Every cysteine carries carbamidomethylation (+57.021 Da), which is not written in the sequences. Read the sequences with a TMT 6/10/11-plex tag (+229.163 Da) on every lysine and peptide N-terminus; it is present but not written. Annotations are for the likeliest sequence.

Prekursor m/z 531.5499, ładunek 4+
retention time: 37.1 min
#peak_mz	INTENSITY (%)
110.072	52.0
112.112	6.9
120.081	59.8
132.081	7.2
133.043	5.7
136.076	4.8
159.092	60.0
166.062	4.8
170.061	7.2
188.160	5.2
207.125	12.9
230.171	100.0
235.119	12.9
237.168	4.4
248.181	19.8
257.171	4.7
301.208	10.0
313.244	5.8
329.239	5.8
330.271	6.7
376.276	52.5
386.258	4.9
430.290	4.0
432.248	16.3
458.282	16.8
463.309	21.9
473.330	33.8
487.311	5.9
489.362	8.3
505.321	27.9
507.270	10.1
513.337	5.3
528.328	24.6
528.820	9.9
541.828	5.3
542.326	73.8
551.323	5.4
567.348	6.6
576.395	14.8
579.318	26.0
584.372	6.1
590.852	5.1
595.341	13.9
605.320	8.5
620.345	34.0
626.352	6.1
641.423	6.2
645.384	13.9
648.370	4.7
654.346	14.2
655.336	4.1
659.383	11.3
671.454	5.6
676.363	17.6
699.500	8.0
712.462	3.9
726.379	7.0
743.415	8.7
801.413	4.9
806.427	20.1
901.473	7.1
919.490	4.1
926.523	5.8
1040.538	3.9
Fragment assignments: cleaved tag (230.17), b5^2 (542.33), immonium W (159.09), immonium F (120.08), y1 (376.28), immonium H (110.07), y3 (620.35), y2 (505.32), b3 (579.32), y4 (806.43), b2 (432.25), PH-CO internal (207.13), PH internal (235.12), b7^2 (659.38), b1 (301.21), b8-H2O^2 (743.42), b4 (726.38), y2-H2O (487.31), a3 (551.32), b6^2 (590.85), y6 (1040.54)
Candidate: AMFFKPHWDEK [confident]
Molecular formula: C93[13C]12H154N19[15N]3O22S; Bonds covered: 10 of 10; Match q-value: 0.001; Neutral mass: 2122.170 Da; Termini: one end was not made by the enzyme

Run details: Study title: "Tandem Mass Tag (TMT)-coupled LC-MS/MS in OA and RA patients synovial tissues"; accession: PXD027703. Sample species: Homo sapiens. Quantitative proteomics comparing synovial tissue from rheumatoid arthritis and osteoarthritis patients undergoing joint replacement. Patient samples were pooled into three groups per disease, TMT-labelled, combined into one multiplex and fractionated by high pH reversed phase; each run is one fraction of the mixed sample. Conditions of this sample: run type: fraction series; material: synovial tissue; mixed groups: rheumatoid arthritis pools and osteoarthritis pools; extract: high pH reversed-phase peptide fraction. Digested with trypsin. Which instrument and fragmentation? Q Exactive and HCD.